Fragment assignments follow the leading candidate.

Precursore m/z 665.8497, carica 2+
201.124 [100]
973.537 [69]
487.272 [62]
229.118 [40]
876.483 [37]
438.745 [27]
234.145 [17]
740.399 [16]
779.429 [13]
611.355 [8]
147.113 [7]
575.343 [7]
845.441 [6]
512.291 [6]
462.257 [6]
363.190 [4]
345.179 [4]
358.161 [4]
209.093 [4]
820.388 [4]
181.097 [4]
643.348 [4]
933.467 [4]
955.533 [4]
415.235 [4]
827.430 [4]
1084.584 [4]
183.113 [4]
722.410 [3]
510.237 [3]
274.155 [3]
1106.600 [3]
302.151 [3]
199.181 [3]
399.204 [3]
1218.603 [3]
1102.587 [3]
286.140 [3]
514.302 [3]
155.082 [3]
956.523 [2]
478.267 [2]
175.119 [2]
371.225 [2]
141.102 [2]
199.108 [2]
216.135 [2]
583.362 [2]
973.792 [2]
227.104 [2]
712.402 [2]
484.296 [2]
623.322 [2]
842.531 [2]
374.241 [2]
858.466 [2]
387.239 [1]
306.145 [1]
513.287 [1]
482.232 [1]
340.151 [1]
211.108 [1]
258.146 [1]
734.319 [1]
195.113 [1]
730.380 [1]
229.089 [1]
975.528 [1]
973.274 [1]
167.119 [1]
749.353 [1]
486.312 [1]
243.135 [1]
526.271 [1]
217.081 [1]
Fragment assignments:
y1	147.113
y2	234.145
y3	363.190
y4	462.257
y5	575.343
y6	722.410
y7	779.429
y8	876.483
y8(2+)	438.745
y9	973.537
y9(2+)	487.272
y10	1102.587
b2	229.118
b3	358.161
y2-18	216.135
y3-18	345.179
y8-18	858.466
y9-18	955.533
y9-18(2+)	478.267
b2-18	211.108
b3-18	340.151
a2	201.124
int PG	155.082
int PP-28	167.119
int PP	195.113
int EP-28	199.108
int EP-18	209.093
int ES	217.081
int EP	227.104
int LE	243.135
int PGF	302.151
int PPGF	399.204
int PGFL	415.235
int PPGFL	512.291
int PGFLV	514.302
int PPGFLV	611.355
int PGFLVE	643.348
Match: DLEPPGFLVESK (prob. 0.99)
Modifications: none | Calculated mass: 1329.6816 Da | Precursor error: +2.4 ppm | Matched intensity: 82% | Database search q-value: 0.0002 | Observed mass: 1329.685 Da

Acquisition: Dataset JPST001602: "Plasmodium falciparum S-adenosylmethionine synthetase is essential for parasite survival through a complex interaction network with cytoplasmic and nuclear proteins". Sample conditions: organism: Plasmodium falciparum; strain: NF54; extract: streptavidin pull-down of biotinylated proteins; method: nanoLC-MS/MS Orbitrap Exploris 480 DDA positive mode. Digest: trypsin. Fragmentation used: HCD.